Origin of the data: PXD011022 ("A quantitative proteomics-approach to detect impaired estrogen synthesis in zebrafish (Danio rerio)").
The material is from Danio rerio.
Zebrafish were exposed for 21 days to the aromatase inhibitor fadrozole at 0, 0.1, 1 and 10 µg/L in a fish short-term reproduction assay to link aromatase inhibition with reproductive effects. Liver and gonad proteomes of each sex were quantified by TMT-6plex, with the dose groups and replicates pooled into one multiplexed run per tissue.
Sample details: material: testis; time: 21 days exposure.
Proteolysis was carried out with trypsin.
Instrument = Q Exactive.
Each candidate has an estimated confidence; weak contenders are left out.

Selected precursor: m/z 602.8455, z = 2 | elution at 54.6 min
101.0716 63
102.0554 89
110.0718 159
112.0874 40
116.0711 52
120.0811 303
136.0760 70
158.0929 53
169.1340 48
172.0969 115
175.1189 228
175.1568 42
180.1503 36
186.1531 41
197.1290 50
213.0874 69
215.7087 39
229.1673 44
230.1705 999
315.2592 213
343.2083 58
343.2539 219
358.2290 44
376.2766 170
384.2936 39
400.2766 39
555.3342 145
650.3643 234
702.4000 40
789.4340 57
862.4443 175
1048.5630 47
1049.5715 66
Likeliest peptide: [TMT6plex]-LPDFSQLR
Certainty: firm
Next best: none
Formula: C52[13C]4H90N13[15N]O15; Protein: CD166 antigen homolog A (alcama, Q90460); Protein's organism: Danio rerio; Neutral mass: 1203.676 Da
Ions assigned:
* 101.0716 = Imm-Q
* 112.0874 = Imm-R-NH3
* 120.0811 = Imm-F
* 158.0929 = y1-NH3
* 175.1189 = y1
* 213.0874 = PD internal
* 230.1705 = tag ion
* 315.2592 = a1
* 343.2539 = b1
* 555.3342 = b3
* 650.3643 = y5
* 702.4000 = b4
* 789.4340 = b5
* 862.4443 = y7